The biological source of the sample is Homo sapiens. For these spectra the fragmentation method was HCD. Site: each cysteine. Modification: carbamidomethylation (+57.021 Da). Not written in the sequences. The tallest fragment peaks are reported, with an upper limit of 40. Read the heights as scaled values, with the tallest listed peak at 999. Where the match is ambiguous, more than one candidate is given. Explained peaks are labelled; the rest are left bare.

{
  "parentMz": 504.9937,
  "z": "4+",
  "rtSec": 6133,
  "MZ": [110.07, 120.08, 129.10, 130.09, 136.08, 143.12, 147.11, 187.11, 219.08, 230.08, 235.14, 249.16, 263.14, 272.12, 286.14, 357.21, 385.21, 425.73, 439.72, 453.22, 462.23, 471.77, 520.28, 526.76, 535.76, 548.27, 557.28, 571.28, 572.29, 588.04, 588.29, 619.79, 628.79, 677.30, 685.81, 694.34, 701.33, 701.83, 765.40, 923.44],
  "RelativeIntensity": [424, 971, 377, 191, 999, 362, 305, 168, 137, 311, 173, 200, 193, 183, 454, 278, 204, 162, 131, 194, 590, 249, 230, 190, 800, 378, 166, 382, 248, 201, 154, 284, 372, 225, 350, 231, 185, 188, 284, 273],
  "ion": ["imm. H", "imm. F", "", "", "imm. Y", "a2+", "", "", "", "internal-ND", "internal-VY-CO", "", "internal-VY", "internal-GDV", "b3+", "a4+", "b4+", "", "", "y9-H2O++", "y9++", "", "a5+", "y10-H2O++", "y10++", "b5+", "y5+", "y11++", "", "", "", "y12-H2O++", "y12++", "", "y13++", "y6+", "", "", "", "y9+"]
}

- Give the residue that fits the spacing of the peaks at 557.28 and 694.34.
  The gap comes to 137.06. The residue that fits is histidine (H), residue mass 137.06.

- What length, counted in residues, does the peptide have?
  Its length is 19 residues.

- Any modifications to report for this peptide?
  No modifications to list.

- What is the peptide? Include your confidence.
  LGDVYVNDAFGTAHRAHSS
Match confidence: 99%

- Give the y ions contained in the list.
  y5, y6, y9, y10, y11, y12 and y13.

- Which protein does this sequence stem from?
  Phosphoglycerate kinase 1 (PGK1, P00558), residues 157 to 175 (not unique: other genes encoding it, 1).